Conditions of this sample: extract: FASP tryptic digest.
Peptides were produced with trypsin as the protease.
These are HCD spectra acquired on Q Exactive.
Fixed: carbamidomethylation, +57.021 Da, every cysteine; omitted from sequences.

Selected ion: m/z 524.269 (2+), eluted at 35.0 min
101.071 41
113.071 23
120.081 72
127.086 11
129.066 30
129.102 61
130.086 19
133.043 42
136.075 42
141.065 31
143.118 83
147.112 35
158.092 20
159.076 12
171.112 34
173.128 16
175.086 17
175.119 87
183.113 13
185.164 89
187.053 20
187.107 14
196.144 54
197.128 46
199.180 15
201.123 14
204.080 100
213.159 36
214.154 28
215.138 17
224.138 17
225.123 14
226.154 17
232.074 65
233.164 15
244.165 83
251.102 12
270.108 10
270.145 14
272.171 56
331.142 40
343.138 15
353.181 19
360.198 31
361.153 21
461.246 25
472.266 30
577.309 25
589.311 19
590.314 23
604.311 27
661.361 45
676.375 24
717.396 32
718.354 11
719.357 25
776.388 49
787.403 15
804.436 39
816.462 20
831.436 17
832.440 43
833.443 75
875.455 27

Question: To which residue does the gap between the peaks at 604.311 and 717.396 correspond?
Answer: The peaks are 113.085 apart, matching leucine or isoleucine (L/I) with residue mass 113.084.

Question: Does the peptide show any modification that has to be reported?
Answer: The answer is no.

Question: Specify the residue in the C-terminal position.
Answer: Lysine, written K.

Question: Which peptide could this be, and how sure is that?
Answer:
* CAVLSCLPK (99%)

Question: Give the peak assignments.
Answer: y1-H2O = 129.102; y1-NH3 = 130.086; a1 = 133.043; y1 = 147.112; a2 = 204.080; y2-H2O = 226.154; b2 = 232.074; y2 = 244.165; b3 = 331.142; LSC internal = 361.153; y5 = 604.311; y6 = 717.396; y7 = 816.462

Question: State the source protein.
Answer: Beta-defensin 103 (DEFB103A, P81534, Homo sapiens), residues 40 to 48.

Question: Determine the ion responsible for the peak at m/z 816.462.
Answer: m/z 816.462 represents y7, namely the last 7 residues (VLSCLPK), charge 1+.